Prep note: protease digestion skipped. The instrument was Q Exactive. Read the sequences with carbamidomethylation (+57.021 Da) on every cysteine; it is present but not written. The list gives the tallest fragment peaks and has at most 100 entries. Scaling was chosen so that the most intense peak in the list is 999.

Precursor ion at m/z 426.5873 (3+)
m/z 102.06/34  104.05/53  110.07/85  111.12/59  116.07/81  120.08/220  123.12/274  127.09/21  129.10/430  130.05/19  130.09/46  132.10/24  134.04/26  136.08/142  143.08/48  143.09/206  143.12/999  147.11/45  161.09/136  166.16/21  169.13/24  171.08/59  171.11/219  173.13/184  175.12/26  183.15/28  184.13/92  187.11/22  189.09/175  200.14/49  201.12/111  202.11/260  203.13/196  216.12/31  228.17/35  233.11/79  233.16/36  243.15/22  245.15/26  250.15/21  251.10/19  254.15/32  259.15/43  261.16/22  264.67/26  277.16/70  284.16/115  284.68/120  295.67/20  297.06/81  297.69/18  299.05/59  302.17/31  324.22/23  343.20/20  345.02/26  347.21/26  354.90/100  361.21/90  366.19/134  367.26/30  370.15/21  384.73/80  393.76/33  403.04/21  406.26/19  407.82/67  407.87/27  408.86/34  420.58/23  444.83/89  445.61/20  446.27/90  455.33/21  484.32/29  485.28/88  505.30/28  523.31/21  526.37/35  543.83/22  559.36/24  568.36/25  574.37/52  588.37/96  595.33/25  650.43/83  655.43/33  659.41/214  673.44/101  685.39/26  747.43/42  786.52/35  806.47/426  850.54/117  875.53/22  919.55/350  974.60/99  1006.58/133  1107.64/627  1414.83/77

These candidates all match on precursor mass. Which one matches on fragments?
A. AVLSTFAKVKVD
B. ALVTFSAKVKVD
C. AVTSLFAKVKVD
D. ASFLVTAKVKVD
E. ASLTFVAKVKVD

The answer is C. Matching b and y ions: 8 for A, 5 for B, 10 for C, 5 for D and 6 for E.

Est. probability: 99%
Peak labels: imm(F) at 120.08; y1 at 134.04; a2 at 143.12; b2 at 171.11; y2 at 233.11; b3-H2O at 254.15; int. TSL-H2O at 284.16; int. TSL at 302.17; y3-H2O at 343.20; int. FAK at 347.21; y3 at 361.21; parent-H2O^3+ at 420.58; int. FAKV at 446.27; int. KVKV at 455.33; y5 at 588.37; y11-NH3^2+ at 595.33; y6 at 659.41; y7 at 806.47; y8 at 919.55; y9 at 1006.58; y10 at 1107.64